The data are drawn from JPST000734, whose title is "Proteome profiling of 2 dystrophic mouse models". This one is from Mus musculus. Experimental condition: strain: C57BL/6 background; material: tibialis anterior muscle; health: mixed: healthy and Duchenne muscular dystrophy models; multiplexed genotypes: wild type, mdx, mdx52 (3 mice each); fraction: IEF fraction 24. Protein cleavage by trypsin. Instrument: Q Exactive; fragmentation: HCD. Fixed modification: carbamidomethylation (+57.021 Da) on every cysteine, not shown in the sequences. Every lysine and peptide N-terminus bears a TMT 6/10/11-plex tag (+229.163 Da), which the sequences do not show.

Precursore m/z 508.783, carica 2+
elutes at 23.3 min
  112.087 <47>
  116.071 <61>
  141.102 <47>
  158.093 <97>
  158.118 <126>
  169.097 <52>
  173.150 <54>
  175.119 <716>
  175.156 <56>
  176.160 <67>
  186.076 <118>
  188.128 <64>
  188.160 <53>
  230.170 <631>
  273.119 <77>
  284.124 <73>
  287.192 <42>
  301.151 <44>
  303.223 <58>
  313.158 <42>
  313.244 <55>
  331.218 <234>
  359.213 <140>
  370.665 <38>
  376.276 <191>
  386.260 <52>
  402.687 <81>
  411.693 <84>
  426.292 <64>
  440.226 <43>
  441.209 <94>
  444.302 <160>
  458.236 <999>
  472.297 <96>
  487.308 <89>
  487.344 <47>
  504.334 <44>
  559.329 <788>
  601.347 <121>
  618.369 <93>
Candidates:
#1 TLDPADR: likely
Observed mass: 1015.551 Da
Peak identities: R-NH3 immonium (112.087) | PA-CO internal (141.102) | y1-NH3 (158.093) | PA internal (169.097) | y1 (175.119) | whole tag (230.170) | y2-NH3 (273.119) | DPA internal (284.124) | a1 (303.223) | b1 (331.218) | b2-H2O (426.292) | y4-H2O (440.226) | y4-NH3 (441.209) | b2 (444.302) | y4 (458.236) | b3 (559.329)